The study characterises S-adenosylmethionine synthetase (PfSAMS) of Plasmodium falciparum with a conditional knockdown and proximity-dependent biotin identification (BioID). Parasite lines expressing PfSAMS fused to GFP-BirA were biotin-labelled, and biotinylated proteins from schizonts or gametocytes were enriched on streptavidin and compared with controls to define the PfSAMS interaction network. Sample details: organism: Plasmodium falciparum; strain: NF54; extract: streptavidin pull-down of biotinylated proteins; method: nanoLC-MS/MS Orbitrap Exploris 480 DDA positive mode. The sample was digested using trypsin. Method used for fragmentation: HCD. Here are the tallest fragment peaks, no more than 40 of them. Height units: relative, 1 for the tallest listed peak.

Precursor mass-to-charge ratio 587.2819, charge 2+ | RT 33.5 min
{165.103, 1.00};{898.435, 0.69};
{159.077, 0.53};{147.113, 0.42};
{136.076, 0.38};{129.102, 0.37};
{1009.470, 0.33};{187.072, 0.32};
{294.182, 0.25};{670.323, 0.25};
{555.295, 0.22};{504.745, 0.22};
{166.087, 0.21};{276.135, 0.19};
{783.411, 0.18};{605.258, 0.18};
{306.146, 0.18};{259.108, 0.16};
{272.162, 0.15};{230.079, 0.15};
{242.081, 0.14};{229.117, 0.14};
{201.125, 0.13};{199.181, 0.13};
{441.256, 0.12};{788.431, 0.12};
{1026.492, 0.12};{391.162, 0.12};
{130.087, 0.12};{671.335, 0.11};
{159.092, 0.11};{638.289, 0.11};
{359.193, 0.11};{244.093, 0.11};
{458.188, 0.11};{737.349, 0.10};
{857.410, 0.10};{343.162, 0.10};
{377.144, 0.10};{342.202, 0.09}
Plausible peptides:
1) FQDIDNFFK (confidence 99%)
Intensity explained: 47%
Observed mass: 1172.549 Da
Order taken from the database: none
Fragment annotation: {"y7": 898.435, "y1": 147.113, "y1-H2O": 129.102, "y8-NH3": 1009.470, "y2": 294.182, "y5": 670.323, "y4": 555.295, "y8-H2O++": 504.745, "b2": 276.135, "y6": 783.411, "b2-NH3": 259.108, "y3": 441.256, "y8": 1026.492, "b3": 391.162, "y1-NH3": 130.087, "int(DIDN)": 458.188, "int(IDN)": 343.162, "int(DNF)": 377.144}